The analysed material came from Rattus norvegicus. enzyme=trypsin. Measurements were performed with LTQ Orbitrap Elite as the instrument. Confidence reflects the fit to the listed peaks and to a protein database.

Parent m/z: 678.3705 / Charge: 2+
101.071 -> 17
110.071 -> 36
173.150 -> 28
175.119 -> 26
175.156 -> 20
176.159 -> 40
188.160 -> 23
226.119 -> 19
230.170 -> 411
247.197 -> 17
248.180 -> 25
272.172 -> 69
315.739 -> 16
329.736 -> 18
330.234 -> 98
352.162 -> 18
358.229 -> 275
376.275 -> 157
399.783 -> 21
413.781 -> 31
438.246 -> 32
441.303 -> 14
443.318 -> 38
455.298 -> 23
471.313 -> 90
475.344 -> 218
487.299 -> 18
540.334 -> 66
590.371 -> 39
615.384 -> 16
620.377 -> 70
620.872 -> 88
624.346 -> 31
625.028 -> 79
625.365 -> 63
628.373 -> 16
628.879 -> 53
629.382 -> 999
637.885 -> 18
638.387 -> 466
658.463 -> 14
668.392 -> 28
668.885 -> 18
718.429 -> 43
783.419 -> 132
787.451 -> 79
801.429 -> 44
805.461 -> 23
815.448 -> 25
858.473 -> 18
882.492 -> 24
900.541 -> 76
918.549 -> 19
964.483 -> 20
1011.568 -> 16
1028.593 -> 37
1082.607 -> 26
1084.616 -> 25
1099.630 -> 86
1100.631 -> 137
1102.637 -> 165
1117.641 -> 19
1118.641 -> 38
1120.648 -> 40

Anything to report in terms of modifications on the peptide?
Yes, this peptide carries a TMT 6/10/11-plex tag on the N-terminus, phosphorylation on S3 and a TMT 6/10/11-plex tag on K7.

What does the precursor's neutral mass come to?
The calculation (m/z − 1.00728) × 2 returns 1354.726 Da.

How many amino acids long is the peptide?
7 residues in total.

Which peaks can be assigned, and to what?
376.275 [y1]; 475.344 [y2]; 590.371 [y3]; 718.429 [y4]; 358.229 [b1]; 471.313 [b2]; 787.451 [y5-H3PO4]; 900.541 [y6-H3PO4]; 540.334 [b3-H3PO4]; 668.392 [b4-H3PO4]; 783.419 [b5-H3PO4]; 882.492 [b6-H3PO4]; 330.234 [a1]; 443.318 [a2]; 629.382 [p-H3PO4 2+]; 101.071 [Q immonium]; 230.170 [cleaved tag]

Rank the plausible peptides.
[TMT6plex]-QIS[Phospho]QDVK[TMT6plex] (prob. 99%)

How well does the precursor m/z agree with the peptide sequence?
Expected m/z 678.3704; deviation +0.1 ppm.

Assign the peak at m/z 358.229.
Peak at m/z 358.229, assigned b1: the first residue (Q), charge 1+.

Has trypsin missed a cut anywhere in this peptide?
Zero missed sites.